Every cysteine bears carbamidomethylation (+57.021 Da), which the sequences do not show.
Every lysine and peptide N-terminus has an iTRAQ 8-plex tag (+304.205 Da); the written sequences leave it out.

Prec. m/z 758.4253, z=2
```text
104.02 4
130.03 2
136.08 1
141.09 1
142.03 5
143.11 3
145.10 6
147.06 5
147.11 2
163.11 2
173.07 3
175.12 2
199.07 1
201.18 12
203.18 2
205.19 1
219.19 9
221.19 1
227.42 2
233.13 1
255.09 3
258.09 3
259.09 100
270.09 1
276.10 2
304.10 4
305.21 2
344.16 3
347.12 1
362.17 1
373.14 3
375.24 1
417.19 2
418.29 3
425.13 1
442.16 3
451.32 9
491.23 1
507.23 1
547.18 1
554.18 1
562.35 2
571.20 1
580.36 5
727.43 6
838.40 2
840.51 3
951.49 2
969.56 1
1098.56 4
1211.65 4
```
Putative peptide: IFLGYNEISR
How sure: probable
Next best: none
Modified residues: only the fixed ones; Precursor error: -2.6 ppm; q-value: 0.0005; Order not shown by the fragments: G4-E7, I8-S9
Peak identities:
- 1098.56: y9
- 418.29: b1
- 838.40: y7
- 951.49: y8
- 175.12: y1
- 136.08: Imm-Y
- 375.24: y3

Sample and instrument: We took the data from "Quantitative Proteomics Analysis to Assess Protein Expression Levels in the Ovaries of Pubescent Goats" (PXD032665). Sampled organism(s): Capra hircus. Conditions of this sample: strain: Anhui white goat; material: ovary; itraq mix: prepubertal and pubertal ovaries. Digest: trypsin. Tandem mass spectra were obtained on Q Exactive HF.